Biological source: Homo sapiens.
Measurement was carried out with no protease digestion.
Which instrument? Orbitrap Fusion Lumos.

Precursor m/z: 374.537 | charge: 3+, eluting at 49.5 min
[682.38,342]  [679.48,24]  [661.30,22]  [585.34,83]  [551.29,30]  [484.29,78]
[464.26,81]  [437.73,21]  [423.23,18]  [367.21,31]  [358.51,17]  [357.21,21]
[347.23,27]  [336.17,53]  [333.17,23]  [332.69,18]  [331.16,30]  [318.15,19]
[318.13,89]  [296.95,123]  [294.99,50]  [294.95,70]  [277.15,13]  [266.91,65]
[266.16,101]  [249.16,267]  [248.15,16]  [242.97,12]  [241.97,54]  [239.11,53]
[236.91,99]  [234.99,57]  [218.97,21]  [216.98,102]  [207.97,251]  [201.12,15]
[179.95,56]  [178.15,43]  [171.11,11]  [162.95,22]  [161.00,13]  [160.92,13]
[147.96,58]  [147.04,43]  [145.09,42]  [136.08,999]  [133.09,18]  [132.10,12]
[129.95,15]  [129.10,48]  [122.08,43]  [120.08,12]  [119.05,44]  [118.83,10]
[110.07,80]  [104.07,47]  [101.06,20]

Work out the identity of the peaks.
y1 +L 132.10; y3 +KS 347.23; y4 +H 484.29; y5 +T 585.34; y6 +P 682.38; y7²⁺ +Y 423.23; b2 +YL 277.15; y2-H2O 201.12; y6-H2O²⁺ 332.69; a2 249.16; internal TH 239.11; internal HK 266.16; internal PTH-H2O 318.15; internal PTH 336.17; internal THK 367.21; internal PTHK 464.26; internal PTHKS 551.29; immonium H 110.07; immonium Y 136.08

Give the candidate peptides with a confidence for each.
YLYPTHKSL (confidence 99%)

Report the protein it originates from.
Zinc finger CCCH-type with G patch domain-containing protein (ZGPAT, Q8N5A5), residues 169 to 177.

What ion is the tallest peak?
Ion immonium Y is the peak at m/z 136.08: the immonium ion of tyrosine.

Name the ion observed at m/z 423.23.
The peak at m/z 423.23 is assigned to y7²⁺, which represents the last 7 residues (YPTHKSL), charge 2+.

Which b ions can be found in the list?
b2.